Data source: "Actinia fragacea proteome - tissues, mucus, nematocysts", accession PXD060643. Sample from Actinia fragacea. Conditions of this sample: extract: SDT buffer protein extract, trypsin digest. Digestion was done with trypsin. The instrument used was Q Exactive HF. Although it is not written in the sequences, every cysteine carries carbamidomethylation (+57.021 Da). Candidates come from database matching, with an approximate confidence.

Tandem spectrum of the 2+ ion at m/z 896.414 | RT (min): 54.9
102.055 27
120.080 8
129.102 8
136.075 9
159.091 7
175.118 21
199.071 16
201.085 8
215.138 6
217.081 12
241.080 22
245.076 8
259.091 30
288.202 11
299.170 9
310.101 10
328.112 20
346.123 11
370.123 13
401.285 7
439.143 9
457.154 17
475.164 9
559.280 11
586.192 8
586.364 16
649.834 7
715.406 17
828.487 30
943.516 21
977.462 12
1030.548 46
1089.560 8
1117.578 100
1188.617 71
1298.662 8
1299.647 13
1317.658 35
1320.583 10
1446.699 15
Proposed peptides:
1. ESEEEASSDLENALIR (confidence 0.99)
Molecular formula: C72H118N20O33
Calculated mass: 1790.8170 Da
Share of listed intensity explained: 82%
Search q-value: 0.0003
Protein: Rootletin-like isoform X1 (LOC116290534, A0A6P8HCS5)
Neutral mass: 1790.813 Da
Stretches of unproven order: E1-S2, N12-A13
Assigned peaks:
m/z 175.118: y1
m/z 288.202: y2
m/z 401.285: y3
m/z 586.364: y5
m/z 715.406: y6
m/z 828.487: y7
m/z 943.516: y8
m/z 1030.548: y9
m/z 1117.578: y10
m/z 1188.617: y11
m/z 1317.658: y12
m/z 1446.699: y13
m/z 217.081: b2
m/z 346.123: b3
m/z 475.164: b4
m/z 1299.647: y12-H2O
m/z 199.071: b2-H2O
m/z 328.112: b3-H2O
m/z 457.154: b4-H2O
m/z 586.192: b5-H2O
m/z 102.055: a1
m/z 201.085: int EA
m/z 241.080: int EE-H2O
m/z 259.091: int EE
m/z 299.170: int NAL